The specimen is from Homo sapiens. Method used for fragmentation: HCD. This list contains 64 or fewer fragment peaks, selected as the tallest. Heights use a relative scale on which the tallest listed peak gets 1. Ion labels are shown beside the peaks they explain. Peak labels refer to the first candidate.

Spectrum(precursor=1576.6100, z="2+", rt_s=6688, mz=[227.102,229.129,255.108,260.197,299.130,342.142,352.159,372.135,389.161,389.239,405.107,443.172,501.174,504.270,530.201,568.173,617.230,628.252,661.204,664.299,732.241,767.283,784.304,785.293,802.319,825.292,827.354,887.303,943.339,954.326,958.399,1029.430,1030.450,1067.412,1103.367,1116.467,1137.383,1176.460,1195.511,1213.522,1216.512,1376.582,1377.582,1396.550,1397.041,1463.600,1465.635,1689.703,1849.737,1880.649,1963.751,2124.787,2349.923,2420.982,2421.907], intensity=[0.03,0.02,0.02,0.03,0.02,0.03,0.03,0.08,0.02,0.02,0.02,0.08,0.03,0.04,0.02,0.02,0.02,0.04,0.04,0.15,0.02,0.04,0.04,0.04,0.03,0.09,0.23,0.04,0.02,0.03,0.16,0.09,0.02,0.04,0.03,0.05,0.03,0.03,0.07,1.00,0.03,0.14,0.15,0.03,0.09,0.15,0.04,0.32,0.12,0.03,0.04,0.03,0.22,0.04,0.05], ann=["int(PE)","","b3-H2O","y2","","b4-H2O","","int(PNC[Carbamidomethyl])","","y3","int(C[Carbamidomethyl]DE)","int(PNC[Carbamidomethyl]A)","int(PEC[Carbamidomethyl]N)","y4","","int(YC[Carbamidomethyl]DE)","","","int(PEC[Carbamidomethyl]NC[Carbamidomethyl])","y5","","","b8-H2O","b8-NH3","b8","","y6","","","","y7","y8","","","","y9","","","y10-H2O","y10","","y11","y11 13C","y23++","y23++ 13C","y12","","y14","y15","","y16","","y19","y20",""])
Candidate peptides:
1. GQSSPNC[Carbamidomethyl]APEC[Carbamidomethyl]NC[Carbamidomethyl]PESYPSAMYC[Carbamidomethyl]DELK as its M+1 isotope (confidence 70%)
2. GQSSPNC[Carbamidomethyl]APEC[Carbamidomethyl]N[Deamidated]C[Carbamidomethyl]PESYPSAMYC[Carbamidomethyl]DELK (confidence 15%)
Protein: Lumican (LUM, P51884) | Observed mass: 3151.205 Da (M+1 peak)